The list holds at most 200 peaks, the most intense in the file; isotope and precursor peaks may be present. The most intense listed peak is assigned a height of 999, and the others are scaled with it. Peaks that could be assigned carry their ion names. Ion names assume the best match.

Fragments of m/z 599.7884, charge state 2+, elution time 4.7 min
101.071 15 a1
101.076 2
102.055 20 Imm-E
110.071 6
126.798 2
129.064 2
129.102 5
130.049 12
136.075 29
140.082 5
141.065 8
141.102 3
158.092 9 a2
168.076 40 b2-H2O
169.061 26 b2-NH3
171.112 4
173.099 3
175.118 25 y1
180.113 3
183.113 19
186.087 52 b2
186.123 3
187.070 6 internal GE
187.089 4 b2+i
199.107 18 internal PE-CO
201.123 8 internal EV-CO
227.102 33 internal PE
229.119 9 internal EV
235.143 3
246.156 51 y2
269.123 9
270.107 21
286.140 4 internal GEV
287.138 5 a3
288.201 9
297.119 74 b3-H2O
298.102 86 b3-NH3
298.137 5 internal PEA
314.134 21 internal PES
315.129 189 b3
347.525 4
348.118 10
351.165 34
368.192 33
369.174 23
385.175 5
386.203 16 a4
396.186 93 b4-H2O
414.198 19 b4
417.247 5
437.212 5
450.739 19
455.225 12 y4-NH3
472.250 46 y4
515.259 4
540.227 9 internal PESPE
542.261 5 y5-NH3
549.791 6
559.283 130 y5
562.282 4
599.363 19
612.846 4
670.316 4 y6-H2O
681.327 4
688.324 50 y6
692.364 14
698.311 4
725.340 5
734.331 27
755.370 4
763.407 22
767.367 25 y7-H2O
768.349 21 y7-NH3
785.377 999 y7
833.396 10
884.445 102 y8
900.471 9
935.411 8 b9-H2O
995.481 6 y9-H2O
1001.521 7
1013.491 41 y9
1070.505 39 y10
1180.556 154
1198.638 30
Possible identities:
* QGEVPESPEAR (confidence 0.99)
PTMs: none
Calculated monoisotopic mass: 1197.5626 Da
Error: -0.3 ppm
Share of listed intensity explained: 79%
Precursor neutral mass: 1197.562 Da
Stretches of unproven order: P8-E9

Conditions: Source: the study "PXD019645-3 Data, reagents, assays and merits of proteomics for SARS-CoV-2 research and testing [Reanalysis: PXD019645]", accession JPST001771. The sample: material: cells. The protease used was trypsin. Mass spectrometer used: Orbitrap Fusion Lumos.